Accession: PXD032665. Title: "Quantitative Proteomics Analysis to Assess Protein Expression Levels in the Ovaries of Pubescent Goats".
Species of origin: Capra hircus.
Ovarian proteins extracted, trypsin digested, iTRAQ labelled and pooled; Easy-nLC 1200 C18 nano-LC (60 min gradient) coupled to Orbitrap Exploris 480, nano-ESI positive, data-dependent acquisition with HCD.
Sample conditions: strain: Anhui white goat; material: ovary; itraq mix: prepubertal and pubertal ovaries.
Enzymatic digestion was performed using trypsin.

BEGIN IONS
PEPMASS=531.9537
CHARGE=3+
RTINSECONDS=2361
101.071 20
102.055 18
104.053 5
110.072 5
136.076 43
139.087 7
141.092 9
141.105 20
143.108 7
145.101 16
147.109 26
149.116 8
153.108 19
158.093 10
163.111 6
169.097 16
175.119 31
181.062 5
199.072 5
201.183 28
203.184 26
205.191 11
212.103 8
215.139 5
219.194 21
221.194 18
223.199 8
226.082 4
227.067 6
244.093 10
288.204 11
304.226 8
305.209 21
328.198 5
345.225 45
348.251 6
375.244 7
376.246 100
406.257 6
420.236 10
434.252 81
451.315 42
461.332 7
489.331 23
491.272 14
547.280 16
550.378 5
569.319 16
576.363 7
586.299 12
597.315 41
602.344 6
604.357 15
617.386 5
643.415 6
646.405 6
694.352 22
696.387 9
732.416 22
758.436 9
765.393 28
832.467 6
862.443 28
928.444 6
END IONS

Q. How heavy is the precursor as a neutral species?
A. Taking the proton mass 1.00728 off the m/z and then multiplying by 3 gives 1592.839 Da.

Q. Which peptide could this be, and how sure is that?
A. (itraq8)-AIQDPAFSDGIR (confidence 99%)

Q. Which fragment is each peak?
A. imm Q (101.07), y1-NH3 (158.09), y1 (175.12), y2 (288.20), y3-NH3 (328.20), y3 (345.23), a1 (348.25), b1 (376.25), a2 (461.33), b2 (489.33), y5 (547.28), b3 (617.39), y6 (694.35), b4 (732.42), y7 (765.39), y8 (862.44)

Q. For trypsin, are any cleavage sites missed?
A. Zero missed sites.

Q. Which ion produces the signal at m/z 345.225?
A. At m/z 345.225: y3, corresponding to the last 3 residues (GIR), charge 1+.

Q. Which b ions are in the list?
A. b1, b2, b3 and b4.

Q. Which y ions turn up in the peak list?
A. y1, y2, y3, y5, y6, y7 and y8.